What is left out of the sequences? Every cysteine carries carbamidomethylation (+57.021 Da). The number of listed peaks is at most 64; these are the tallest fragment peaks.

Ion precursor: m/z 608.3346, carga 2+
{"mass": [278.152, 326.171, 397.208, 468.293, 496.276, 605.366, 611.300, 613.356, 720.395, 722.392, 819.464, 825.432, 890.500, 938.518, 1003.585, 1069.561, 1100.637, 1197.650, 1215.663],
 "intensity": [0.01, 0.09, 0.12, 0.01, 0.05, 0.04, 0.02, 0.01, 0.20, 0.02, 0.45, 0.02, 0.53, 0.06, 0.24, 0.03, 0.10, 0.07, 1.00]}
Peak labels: {"278.152": "y2", "326.171": "b3", "397.208": "b4", "496.276": "b5", "605.366": "y4", "611.300": "b6", "720.395": "y5", "819.464": "y6", "825.432": "b7", "890.500": "y7", "938.518": "b8", "1003.585": "y8", "1069.561": "b9", "1100.637": "y9", "1215.663": "precursor"}
Candidate: DPLAVDK(hib)IMK (90%)
Mods: hydroxyisobutyrylation on K7
Precursor mass error: -2.8 ppm
Intensity explained: 96%
Backbone bonds with an ion: 9 of 9
Precursor neutral mass: 1214.655 Da

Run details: Species sampled: Mus musculus. Conditions of this sample: material: kidney. Digestion of the proteins employed trypsin. The instrument was timsTOF Pro. Fragment peaks have been charge-reduced to 1+ wherever their charge could be determined.